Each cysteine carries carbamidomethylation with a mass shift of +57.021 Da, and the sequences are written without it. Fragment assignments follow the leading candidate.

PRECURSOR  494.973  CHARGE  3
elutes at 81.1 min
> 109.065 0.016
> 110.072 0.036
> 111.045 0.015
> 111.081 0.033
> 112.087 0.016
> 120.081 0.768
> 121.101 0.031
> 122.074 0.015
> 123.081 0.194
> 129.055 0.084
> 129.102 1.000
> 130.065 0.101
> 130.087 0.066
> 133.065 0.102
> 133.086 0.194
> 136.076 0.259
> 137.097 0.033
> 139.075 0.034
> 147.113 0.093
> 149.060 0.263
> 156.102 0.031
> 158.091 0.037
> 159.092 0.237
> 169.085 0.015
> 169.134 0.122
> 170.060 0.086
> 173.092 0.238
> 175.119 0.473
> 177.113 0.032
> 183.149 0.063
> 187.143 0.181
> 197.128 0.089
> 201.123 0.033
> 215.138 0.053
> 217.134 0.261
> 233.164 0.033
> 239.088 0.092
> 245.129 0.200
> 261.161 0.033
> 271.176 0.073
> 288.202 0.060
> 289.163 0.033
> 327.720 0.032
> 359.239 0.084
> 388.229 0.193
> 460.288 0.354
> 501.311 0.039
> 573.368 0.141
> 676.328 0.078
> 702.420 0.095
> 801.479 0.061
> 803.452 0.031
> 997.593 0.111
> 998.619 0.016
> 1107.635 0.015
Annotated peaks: 175.12 -> y1, 288.20 -> y2, 359.24 -> y3, 460.29 -> y4, 573.37 -> y5, 702.42 -> y6, 801.48 -> y7, 997.59 -> y9, 245.13 -> b2, 158.09 -> y1-NH3, 271.18 -> y2-NH3, 1107.64 -> b10-NH3, 217.13 -> a2, 112.09 -> imm(R-NH3), 120.08 -> imm(F)
Interpretation: PFIKPVVEITAIR
Match confidence: 99%
Molecular formula: C71H119N17O17
Calculated monoisotopic mass: 1481.8970 Da
Explained intensity: 39%
Bond coverage: 9 of 12
Termini: one end was not made by the enzyme

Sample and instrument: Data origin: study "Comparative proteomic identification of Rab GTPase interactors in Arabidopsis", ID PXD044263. Sample organism: Arabidopsis thaliana. Sample conditions: strain: Col-0; material: roots; treatment: naphthyl acetic acid; dose: 5 µM; time: 3 days after treatment (17 days growth); medium: 0.3x Murashige and Skoog, 1% sucrose, liquid; extract: anti-GFP co-immunoprecipitation of crosslinked microsomes. Proteolytic enzyme: trypsin. Spectrometer: Q Exactive.